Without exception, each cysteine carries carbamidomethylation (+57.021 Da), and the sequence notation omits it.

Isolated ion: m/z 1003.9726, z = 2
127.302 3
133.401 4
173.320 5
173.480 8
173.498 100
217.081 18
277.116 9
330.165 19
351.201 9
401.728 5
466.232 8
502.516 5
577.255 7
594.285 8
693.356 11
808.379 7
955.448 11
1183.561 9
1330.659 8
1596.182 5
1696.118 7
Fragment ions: 351.20 [y3], 466.23 [y4], 594.29 [y5], 693.36 [y6], 808.38 [y7], 955.45 [y8], 1183.56 [y10], 217.08 [b2], 330.17 [b3], 577.26 [y5-NH3], 277.12 [int FE]
Best candidate: SELFEAFDLFDVQDFGK (prob. 99%)
Modified residues: none; Calculated monoisotopic mass: 2005.9309 Da; Precursor error: -0.1 ppm; Matched intensity: 44%; Cleavages seen: 9 of 16; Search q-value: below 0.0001; From protein: Proto-oncogene vav (Vav1, P27870); Location: 91-107; Organism: Mus musculus; Residues the ladder does not order: S1-E2, F4-F7, D8-L9, F15-K17

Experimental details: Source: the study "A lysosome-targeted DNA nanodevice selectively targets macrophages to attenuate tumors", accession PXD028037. Sample source (organism): Mus musculus. Cleaved with trypsin. Spectra were acquired by HCD fragmentation; the instrument was Orbitrap Fusion Lumos.